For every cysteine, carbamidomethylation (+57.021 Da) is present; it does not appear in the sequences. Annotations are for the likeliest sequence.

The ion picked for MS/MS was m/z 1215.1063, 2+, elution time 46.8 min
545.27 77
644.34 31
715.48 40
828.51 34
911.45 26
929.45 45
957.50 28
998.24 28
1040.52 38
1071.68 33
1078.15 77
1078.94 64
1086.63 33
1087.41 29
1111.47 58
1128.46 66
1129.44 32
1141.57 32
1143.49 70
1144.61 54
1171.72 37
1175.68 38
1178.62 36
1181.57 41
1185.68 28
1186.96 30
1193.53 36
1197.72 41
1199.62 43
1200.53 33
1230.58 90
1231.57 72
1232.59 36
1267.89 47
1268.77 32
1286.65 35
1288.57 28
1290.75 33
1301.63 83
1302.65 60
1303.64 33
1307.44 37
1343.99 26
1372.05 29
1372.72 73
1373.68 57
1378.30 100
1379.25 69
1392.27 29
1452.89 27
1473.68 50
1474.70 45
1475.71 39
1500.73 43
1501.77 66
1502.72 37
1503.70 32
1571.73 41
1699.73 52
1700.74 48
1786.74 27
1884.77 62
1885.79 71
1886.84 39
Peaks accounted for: 545.27 = y5 | 644.34 = y6 | 715.48 = y7 | 828.51 = y8 | 957.50 = y9 | 1086.63 = y10 | 1143.49 = y11 | 1230.58 = y12 | 1301.63 = y13 | 1372.72 = y14 | 1500.73 = y15 | 1571.73 = y16 | 1699.73 = y17 | 929.45 = b8 | 1128.46 = b10 | 1199.62 = b11 | 1286.65 = b12 | 1884.77 = b18 | 911.45 = b8-H2O | 1111.47 = b10-NH3 | 1181.57 = b11-H2O | 1129.44 = b10 isotope | 1144.61 = y11 isotope | 1200.53 = b11 isotope | 1231.57 = y12 isotope | 1302.65 = y13 isotope | 1373.68 = y14 isotope | 1700.74 = y17 isotope | 1885.79 = b18 isotope
What it could be:
1. ELQEMVQAQAASGEELAVAVAER (prob. 99%)
Mods: none; Chemical formula: C101H169N29O38S; Calculated mass: 2428.1904 Da; Mass error: +3.1 ppm; Matched intensity: 52%; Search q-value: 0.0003; Measured neutral mass: 2428.198 Da

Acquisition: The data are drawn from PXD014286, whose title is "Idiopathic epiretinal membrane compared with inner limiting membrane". Sample source (organism): Homo sapiens. Sample details: material: epiretinal membrane; clinical group: idiopathic epiretinal membrane. The digest was prepared with trypsin. Fragmentation was carried out by CID, with Orbitrap Fusion as the instrument. MS2 resolution: low (0.5 m/z tolerance).